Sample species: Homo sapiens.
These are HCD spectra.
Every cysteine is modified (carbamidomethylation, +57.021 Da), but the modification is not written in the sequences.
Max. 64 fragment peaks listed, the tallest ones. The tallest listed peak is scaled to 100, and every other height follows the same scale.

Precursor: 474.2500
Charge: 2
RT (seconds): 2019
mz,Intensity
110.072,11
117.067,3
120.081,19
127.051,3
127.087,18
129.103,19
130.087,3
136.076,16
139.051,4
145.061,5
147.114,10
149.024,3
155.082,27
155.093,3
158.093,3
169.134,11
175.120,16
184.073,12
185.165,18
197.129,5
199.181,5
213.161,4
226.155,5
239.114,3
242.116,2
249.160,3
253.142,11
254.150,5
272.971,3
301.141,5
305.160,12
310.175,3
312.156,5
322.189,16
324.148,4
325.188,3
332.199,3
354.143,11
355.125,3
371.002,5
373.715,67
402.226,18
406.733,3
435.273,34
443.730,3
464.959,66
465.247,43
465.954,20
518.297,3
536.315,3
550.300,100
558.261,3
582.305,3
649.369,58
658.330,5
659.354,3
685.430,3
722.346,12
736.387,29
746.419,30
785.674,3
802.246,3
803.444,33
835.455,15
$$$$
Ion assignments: a2 (117.067), F immonium (120.081), b2-H2O (127.051), int GP-CO (127.087), b2 (145.061), int GP (155.082), y1-NH3 (158.093), int PV-CO (169.134), y1 (175.120), b3-H2O (184.073), int PV (197.129), int SGP (242.116), int GPV (254.150), y2-NH3 (305.160), int PVD (312.156), y2 (322.189), y5^2 (325.188), y6^2 (373.715), y7^2 (402.226), y3 (435.273), precursor-H2O^2 (465.247), y4 (550.300), y5 (649.369), y6 (746.419), y7 (803.444)
Interpretation: GSGPVDLFR
Reliability: almost certain
Could also be: none
Chemical formula: C42H66N12O13
Monoisotopic mass: 946.4872 Da
Bonds covered: 7 of 8
Source protein: Leukocyte receptor cluster member 1 (LENG1, Q96BZ8)
Protein's organism: Homo sapiens
Precursor neutral mass: 946.485 Da
Order not shown by the fragments: G1-S2